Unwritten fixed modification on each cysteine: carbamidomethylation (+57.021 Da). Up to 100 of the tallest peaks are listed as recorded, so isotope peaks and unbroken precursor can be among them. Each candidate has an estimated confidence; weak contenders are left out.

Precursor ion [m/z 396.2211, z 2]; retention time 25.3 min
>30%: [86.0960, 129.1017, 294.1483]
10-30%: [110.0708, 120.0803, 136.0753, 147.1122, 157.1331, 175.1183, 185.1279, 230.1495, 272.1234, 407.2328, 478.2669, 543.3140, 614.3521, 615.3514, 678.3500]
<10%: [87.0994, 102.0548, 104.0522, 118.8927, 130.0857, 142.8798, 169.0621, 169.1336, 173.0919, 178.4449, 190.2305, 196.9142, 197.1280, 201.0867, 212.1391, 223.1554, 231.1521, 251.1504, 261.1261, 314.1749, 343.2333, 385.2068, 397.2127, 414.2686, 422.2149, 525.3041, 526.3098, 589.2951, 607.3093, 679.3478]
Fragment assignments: immonium L/I 86.0960; immonium L/I isotope 87.0994; immonium E 102.0548; immonium M 104.0522; y1-H2O 129.1017; y1-NH3 130.0857; y1 147.1122; a2 157.1331; int. AE-CO 173.0919; b2 185.1279; int. AE 201.0867; y2-CH4SO 230.1495; y2-CH4SO isotope 231.1521; int. IM[Oxidation] 261.1261; int. AEA 272.1234; y2 294.1483; b3 314.1749; y3-CH4SO 343.2333; b4 385.2068; y3 407.2328; y4-CH4SO 414.2686; y4 478.2669; y5-CH4SO 543.3140; y5-H2O 589.2951; y5 607.3093; y6-CH4SO 614.3521; y6-CH4SO isotope 615.3514; y6 678.3500; y6 isotope 679.3478
First choice: IAEAIM[Oxidation]K (99%)
Modified residues: oxidation on M6 | Elemental formula: C34H62N8O11S | Calculated mass: 790.4259 Da | Explained intensity: 77% | Cleavages seen: 6 of 6 | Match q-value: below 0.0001 | Measured neutral mass: 790.428 Da | Stretches of unproven order: none

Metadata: Sampled organism(s): Zalophus californianus. Proteins were proteolysed with trypsin. The peptides were measured on Orbitrap Fusion Lumos.